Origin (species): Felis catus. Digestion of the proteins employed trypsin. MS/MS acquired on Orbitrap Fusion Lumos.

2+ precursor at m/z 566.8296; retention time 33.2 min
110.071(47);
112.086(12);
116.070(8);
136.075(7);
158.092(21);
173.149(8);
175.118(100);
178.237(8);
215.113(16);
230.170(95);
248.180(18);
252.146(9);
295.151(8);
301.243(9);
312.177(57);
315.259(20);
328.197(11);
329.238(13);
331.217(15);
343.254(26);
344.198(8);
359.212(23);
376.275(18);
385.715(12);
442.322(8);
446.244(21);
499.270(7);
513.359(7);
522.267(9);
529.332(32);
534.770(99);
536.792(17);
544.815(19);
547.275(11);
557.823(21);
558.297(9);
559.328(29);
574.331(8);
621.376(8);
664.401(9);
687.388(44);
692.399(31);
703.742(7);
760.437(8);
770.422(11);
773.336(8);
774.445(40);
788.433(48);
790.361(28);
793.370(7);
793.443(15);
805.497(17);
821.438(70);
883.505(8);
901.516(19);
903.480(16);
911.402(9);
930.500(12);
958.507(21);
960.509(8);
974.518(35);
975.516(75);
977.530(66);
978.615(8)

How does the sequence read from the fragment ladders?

Precursor record: m/z 566.8296 | charge 2+ | neutral mass 1131.645 Da.

y series from the C-terminal end, starting value H2O + H+ (19.018):
y1 175.118: +156.100 = R
y? 574.331: +399.213 = an unread stretch
y? 774.445: +200.114 = maybe L/I + S, or T + V; order not shown
From the final y ion to the full peptide (MH+): 358.21 = E with the terminal +229.16

b ions in order from the N-terminus, measured from a proton (1.007):
b1 359.212: +358.205 = E with the terminal +229.16
b2 446.244: +87.032 = S
b3 559.328: +113.084 = L/I
b4 687.388: +128.060 = Q
b5 788.433: +101.045 = T
b6 901.516: +113.083 = L/I
Last b -> MH+ - H2O (whole peptide): 213.13 = maybe G + R, or N + V; order not shown

Between the cleavages of b 901.516 and y 175.118, by the precursor mass: 57.03 = G

The matched sequence, [+229.1629]-ESIQTLGR, has a theoretical mass of 1131.645 Da. These steps cannot tell L from I.

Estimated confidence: almost certain
What each peak is: 112.086 (immonium R-NH3); 158.092 (y1-NH3); 175.118 (y1); 215.113 (y2-NH3); 230.170 (whole tag); 328.197 (y3-NH3); 331.217 (a1); 359.212 (b1); 446.244 (b2); 557.823 (precursor-H2O++); 559.328 (b3); 574.331 (y5); 687.388 (b4); 760.437 (a5); 770.422 (b5-H2O); 774.445 (y7); 788.433 (b5); 883.505 (b6-H2O); 901.516 (b6)